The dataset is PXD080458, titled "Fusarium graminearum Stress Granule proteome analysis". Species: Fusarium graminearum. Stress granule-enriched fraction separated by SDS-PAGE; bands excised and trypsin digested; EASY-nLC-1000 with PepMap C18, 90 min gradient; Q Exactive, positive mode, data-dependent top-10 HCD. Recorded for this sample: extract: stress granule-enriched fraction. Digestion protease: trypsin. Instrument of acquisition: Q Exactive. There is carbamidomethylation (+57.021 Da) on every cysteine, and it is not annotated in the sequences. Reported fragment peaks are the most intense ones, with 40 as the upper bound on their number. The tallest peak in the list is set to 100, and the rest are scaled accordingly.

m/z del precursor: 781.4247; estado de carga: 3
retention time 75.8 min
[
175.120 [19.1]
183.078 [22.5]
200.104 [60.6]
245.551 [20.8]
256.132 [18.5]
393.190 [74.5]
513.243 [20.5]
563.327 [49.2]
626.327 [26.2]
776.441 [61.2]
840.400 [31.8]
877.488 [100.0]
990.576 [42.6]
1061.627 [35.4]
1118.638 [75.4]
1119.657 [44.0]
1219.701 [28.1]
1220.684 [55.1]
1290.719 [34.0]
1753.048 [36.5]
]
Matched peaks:
877.488 → y8
1118.638 → y11
776.441 → y7
200.104 → b2
563.327 → y5
990.576 → y9
1061.627 → y10
1290.719 → y13
840.400 → b8
1219.701 → y12
626.327 → int(PGTAWI)
183.078 → b2-NH3
513.243 → int(PGTAW)
175.120 → y1
256.132 → int(PGT)
Likeliest peptide: AQQPGTAWIVATGALTNVGALFR
Estimated confidence: high, 99%
PTMs: none | Molecular formula: C106H168N30O30 | Mass error: -0.9 ppm